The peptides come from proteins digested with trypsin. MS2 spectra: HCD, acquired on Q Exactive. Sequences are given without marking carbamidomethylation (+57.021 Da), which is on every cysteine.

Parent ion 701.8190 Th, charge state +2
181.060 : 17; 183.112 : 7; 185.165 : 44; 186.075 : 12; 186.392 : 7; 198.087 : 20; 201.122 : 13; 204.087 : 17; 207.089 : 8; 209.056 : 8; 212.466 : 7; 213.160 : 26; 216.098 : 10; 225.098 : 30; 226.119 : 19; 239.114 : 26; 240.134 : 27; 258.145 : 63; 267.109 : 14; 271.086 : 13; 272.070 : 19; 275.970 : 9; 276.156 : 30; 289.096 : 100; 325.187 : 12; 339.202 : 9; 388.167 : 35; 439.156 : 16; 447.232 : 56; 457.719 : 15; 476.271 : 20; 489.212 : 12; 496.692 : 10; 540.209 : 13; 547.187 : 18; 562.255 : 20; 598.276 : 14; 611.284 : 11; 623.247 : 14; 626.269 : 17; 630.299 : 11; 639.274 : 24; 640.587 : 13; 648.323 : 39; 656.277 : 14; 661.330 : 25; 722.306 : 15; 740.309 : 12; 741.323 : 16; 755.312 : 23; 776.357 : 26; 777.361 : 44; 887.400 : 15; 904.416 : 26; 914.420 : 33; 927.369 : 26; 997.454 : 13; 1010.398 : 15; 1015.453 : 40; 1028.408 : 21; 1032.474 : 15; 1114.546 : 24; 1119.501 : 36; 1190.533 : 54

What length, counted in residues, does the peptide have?
Peptide length = 12 residues.

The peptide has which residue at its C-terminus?
That is lysine (K).

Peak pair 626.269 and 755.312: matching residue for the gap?
The gap is 129.043, which matches glutamate (E), residue mass 129.043.

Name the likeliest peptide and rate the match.
  CQVTHEGDTVEK (99%)

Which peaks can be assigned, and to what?
  276.16 y2
  476.27 y4
  648.32 y6
  777.36 y7
  914.42 y8
  457.72 y8++
  1015.45 y9
  1114.55 y10
  289.10 b2
  388.17 b3
  489.21 b4
  626.27 b5
  755.31 b6
  927.37 b8
  1028.41 b9
  258.15 y2-H2O
  997.45 y9-H2O
  271.09 b2-H2O
  272.07 b2-NH3
  1010.40 b9-H2O
  598.28 a5
  183.11 int. VT-H2O
  201.12 int. VT
  239.11 int. TH
  267.11 int. HE
  439.16 int. HEGD

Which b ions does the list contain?
b2, b3, b4, b5, b6, b8 and b9.

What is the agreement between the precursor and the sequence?
The error is +2.9 ppm relative to the theoretical m/z of 701.8170.

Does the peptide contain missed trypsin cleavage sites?
No site was missed.

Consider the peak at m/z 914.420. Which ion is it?
The annotation at m/z 914.420 is y8, which stands for the last 8 residues (HEGDTVEK), charge 1+.